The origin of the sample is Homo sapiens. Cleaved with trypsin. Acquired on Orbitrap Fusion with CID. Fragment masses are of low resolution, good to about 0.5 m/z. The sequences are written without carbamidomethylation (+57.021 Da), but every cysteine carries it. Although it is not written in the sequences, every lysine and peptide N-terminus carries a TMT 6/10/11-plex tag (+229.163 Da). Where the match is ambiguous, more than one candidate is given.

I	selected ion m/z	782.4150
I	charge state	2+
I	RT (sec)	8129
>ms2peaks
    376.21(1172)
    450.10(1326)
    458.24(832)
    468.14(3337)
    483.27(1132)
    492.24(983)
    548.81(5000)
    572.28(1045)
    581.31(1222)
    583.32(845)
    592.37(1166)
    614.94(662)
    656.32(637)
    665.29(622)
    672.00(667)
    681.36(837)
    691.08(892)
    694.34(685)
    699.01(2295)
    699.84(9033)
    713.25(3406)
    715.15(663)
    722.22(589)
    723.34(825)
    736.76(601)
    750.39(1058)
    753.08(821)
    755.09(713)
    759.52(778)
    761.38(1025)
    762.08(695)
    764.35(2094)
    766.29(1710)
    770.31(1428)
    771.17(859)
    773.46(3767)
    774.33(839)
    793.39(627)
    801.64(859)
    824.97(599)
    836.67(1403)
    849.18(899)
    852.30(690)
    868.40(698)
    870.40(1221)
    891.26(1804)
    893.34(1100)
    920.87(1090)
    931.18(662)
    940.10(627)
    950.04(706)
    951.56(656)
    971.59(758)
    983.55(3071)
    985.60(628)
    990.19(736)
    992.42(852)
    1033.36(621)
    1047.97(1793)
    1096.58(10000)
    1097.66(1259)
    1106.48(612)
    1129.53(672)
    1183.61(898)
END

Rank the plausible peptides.
VENPNSLISQSF (very strong, 99%)

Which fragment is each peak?
1096.58 → b8
773.46 → p-H2O++
468.14 → y4
983.55 → b7
764.35 → y7-NH3
766.29 → b5-NH3
450.10 → y4-H2O
1097.66 → b8 iso1
581.31 → y5
870.40 → b6
572.28 → b3
1183.61 → b9
992.42 → y9
458.24 → b2
852.30 → b6-H2O
694.34 → y6
1106.48 → y10

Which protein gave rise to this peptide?
Ankyrin-3 (ANK3, Q12955), residues 4124 to 4135.